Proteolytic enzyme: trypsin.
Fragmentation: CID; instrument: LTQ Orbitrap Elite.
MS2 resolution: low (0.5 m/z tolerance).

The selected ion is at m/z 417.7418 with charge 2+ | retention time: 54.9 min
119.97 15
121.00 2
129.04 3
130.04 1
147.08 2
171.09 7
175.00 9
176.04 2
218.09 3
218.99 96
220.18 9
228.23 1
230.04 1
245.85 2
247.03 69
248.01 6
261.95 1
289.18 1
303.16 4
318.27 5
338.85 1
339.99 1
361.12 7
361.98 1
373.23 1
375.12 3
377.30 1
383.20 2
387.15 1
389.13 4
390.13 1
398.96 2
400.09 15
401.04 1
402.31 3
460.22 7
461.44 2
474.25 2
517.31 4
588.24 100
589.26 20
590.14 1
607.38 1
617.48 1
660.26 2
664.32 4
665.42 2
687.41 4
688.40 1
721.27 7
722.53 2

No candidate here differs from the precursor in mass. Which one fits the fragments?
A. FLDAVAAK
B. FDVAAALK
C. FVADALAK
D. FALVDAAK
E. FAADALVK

Answer: C
Matching the b and y ions to the spectrum gives 7 for A, 5 for B, 9 for C, 7 for D and 6 for E.

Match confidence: 99%
Annotated peaks: y2 218.09, y4 402.31, y5 517.31, y6 588.24, y7 687.41, b2 247.03, b3 318.27, y1-18 129.04, a2 218.99, y6 M+1 589.26